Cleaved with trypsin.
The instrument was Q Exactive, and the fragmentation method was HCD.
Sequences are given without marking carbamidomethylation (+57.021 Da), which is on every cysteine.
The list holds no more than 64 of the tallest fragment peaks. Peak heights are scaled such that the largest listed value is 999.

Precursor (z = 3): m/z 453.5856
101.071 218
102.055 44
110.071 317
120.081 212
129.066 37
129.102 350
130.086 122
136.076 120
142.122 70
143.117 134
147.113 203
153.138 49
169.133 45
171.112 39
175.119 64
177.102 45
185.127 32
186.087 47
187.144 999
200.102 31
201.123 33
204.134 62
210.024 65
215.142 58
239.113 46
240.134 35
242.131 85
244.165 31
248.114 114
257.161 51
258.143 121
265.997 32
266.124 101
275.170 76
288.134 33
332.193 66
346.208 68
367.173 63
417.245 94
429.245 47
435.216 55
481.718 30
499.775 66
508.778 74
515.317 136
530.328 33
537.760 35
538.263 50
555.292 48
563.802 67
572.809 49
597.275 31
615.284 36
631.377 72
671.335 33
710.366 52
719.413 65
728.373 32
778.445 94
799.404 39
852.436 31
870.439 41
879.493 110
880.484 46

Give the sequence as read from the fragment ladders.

The precursor appears at m/z 453.5856 with charge 3+; its neutral mass is 1357.735 Da.

Beginning at water plus a proton (19.018), read the y ions from the C-terminus:
y1 147.113: +128.095 = K
y2 275.170: +128.057 = Q
y3 346.208: +71.038 = A
y4 417.245: +71.037 = A
y5 530.328: +113.083 = L/I
y6 631.377: +101.049 = T
y7 778.445: +147.068 = F
y8 879.493: +101.048 = T
Intact peptide (MH+) less the final y ion: 479.25 = a gap (residues unknown)

From a start of one proton (1.007), the b ions read from the N-terminal end:
b2 215.142: +214.135 = possibly L/I + T (order not shown)
b? 728.373: +513.231 = a gap (residues unknown)

Joining the ladders at b 215.142 and y 879.493: 265.11 = possibly H + Q (order not shown)

That gives [gap 214.135][gap 265.11]TFTLAAQK; these steps do not settle the rest. L = Leu or Ile.

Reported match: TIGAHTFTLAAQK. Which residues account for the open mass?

TI accounts for the 214.135 gap (calc. 214.132).
GAH accounts for the 265.11 gap (calc. 265.117).
Whole peptide: calculated 1357.735 Da, measured 1357.735.

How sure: confident
Assigned peaks: 147.11 y1, 275.17 y2, 346.21 y3, 417.25 y4, 530.33 y5, 631.38 y6, 778.45 y7, 879.49 y8, 508.78 y9(2+), 572.81 y11(2+), 215.14 b2, 728.37 b7, 129.10 y1-18, 130.09 y1-17, 257.16 y2-18, 258.14 y2-17, 499.78 y9-18(2+), 563.80 y11-18(2+), 710.37 b7-18, 187.14 a2, 244.17 a3, 129.07 internal GA, 143.12 internal IG-28, 171.11 internal IG, 185.13 internal LA, 200.10 internal AQ, 239.11 internal HT, 266.12 internal GAH, 367.17 internal GAHT, 101.07 imm Q, 110.07 imm H, 120.08 imm F